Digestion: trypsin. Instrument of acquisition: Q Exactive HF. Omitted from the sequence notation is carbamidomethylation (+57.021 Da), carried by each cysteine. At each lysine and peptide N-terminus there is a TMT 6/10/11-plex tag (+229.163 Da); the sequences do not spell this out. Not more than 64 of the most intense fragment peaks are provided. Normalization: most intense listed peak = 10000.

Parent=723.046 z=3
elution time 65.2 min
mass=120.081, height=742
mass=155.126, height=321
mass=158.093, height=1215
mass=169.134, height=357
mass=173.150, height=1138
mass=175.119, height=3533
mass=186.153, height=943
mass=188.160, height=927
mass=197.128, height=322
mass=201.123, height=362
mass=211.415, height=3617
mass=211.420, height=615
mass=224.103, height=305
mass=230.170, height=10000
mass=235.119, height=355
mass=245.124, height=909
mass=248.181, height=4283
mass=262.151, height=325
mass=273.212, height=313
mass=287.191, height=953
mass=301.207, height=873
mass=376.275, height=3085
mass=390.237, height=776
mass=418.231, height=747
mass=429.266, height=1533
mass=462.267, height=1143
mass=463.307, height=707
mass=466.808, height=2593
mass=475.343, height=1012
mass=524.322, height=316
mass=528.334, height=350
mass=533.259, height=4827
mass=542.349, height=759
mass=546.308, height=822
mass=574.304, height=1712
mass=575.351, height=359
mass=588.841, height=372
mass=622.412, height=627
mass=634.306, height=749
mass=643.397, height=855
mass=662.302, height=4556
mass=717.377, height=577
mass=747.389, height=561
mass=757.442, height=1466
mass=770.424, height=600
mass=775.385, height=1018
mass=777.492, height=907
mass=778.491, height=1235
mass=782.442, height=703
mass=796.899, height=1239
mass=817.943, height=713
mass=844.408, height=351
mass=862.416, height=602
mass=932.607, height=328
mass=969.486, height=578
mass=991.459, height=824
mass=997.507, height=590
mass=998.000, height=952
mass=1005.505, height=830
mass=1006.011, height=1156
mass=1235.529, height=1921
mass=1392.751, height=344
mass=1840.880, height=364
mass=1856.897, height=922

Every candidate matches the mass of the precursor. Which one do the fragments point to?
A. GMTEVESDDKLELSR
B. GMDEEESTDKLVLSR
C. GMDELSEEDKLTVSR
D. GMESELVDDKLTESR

C fits best. b and y ions that find a matching peak: 5 for A, 7 for B, 19 for C and 5 for D.

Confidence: 99%
Identified fragments:
- y1, 175.12
- y2, 262.15
- y4, 462.27
- y5, 575.35
- y6, 932.61
- y6^2+, 466.81
- y7^2+, 524.32
- y8^2+, 588.84
- y10, 1392.75
- y12^2+, 817.94
- b1, 287.19
- b2, 418.23
- b3, 533.26
- b4, 662.30
- b5, 775.39
- b6, 862.42
- b7, 991.46
- b9, 1235.53
- b10^2+, 796.90
- y1-17, 158.09
- y2-17, 245.12
- b6-18, 844.41
- a2, 390.24
- a4, 634.31
- a5, 747.39
- prec-17^3+, 717.38
- tag ion, 230.17